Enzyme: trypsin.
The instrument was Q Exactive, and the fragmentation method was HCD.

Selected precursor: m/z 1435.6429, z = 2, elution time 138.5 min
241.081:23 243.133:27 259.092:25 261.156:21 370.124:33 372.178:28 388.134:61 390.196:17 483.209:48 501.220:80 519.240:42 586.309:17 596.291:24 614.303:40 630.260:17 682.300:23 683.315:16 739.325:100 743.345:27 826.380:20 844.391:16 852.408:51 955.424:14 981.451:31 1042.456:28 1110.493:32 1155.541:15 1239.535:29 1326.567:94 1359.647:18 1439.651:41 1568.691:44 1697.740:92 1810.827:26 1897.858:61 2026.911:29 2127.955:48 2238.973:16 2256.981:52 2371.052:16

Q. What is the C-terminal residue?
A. Lysine (K)

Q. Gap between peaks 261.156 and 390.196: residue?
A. gap=129.040; residue=glutamate (E); residue mass=129.043

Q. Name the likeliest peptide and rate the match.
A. EEELIETESIEELSEEELGYEENK (confidence 99%)

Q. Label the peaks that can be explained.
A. 261.156 y2; 390.196 y3; 519.240 y4; 682.300 y5; 739.325 y6; 852.408 y7; 981.451 y8; 1110.493 y9; 1239.535 y10; 1326.567 y11; 1439.651 y12; 1568.691 y13; 1697.740 y14; 1810.827 y15; 1897.858 y16; 2026.911 y17; 2127.955 y18; 2256.981 y19; 259.092 b2; 388.134 b3; 501.220 b4; 614.303 b5; 743.345 b6; 844.391 b7; 2238.973 y19-H2O; 241.081 b2-H2O; 370.124 b3-H2O; 483.209 b4-H2O; 596.291 b5-H2O; 826.380 b7-H2O; 955.424 b8-H2O; 1042.456 b9-H2O; 1155.541 b10-H2O; 586.309 a5; 243.133 internal EL; 372.178 internal EEL

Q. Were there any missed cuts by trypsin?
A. Missed sites: 0.